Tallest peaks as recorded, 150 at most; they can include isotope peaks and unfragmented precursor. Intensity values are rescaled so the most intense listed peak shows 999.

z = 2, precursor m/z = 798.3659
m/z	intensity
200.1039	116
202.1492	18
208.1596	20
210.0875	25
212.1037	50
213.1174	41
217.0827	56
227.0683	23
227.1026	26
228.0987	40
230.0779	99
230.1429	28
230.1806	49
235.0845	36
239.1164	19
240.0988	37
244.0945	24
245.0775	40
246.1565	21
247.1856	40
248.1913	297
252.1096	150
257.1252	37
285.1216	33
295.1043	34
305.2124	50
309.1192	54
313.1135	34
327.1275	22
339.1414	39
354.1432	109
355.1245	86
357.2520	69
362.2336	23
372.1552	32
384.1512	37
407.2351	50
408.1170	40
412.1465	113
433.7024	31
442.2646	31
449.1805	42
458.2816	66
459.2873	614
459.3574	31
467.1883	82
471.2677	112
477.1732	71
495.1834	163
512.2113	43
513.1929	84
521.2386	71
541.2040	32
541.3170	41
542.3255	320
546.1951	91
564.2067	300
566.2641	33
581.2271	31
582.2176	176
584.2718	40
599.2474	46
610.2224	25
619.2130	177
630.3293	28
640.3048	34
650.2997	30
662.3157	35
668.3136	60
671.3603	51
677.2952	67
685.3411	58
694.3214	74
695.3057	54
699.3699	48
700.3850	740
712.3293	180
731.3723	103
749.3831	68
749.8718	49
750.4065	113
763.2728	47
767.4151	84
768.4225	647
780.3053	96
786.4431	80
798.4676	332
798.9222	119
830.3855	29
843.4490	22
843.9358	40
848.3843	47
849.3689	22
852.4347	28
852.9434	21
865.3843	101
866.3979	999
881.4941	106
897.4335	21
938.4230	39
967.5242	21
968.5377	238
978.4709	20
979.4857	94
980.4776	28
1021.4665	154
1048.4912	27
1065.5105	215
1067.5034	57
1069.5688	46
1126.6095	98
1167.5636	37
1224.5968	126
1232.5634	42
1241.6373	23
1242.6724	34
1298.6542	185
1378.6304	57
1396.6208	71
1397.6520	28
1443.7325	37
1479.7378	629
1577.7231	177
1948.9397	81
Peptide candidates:
* QAGDGTSLPET[Phospho]PNPK[Label:2H(4)] | high, 99%
Formula: C63H99[2H]4N18O28P
Theoretical neutral mass: 1594.7178 Da
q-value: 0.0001
From protein: Delphilin (GRID2IP, A4D2P6)
Residues: 536-550
Species: Homo sapiens
Neutral mass: 1594.717 Da
Residues the ladder does not order: Q1-A2, T6-S7, P9-E10, P14-K15
Ion assignments: 200.1039 -> b2, 212.1037 -> internal-PN, 227.1026 -> internal-PE, 230.0779 -> internal-GDG, 230.1806 -> y2-H2O, 239.1164 -> b3-H2O, 240.0988 -> b3-NH3, 244.0945 -> internal-AGD, 248.1913 -> y2, 257.1252 -> b3, 354.1432 -> b4-H2O, 355.1245 -> b4-NH3, 362.2336 -> y3, 372.1552 -> b4, 408.1170 -> internal-PET[Phospho], 412.1465 -> b5-NH3, 433.7024 -> y7^2, 442.2646 -> y4-NH3, 459.2873 -> y4, 512.2113 -> b6-H2O, 513.1929 -> b6-NH3, 542.3255 -> y5-H3PO4, 599.2474 -> b7-H2O, 619.2130 -> internal-PET[Phospho]PN, 640.3048 -> y5, 671.3603 -> y6-H3PO4, 712.3293 -> b8-H2O, 749.3831 -> parent-H3PO4^2, 768.4225 -> y7-H3PO4, 848.3843 -> y7-H2O, 849.3689 -> y7-NH3, 866.3979 -> y7, 938.4230 -> b10-H2O, 968.5377 -> y9-H3PO4, 979.4857 -> y8, 1126.6095 -> y11-H3PO4, 1167.5636 -> y10, 1224.5968 -> y11, 1241.6373 -> y12-H3PO4, 1298.6542 -> y13-H3PO4, 1378.6304 -> y13-H2O, 1396.6208 -> y13

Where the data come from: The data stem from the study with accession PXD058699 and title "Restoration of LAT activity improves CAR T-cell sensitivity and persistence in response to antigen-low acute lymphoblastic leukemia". The sample was sourced from Homo sapiens. Proteolysis was carried out with trypsin. Spectrometer: Q Exactive HF-X. Processing: isotope clusters collapsed and converted to charge 1; other peaks left as measured.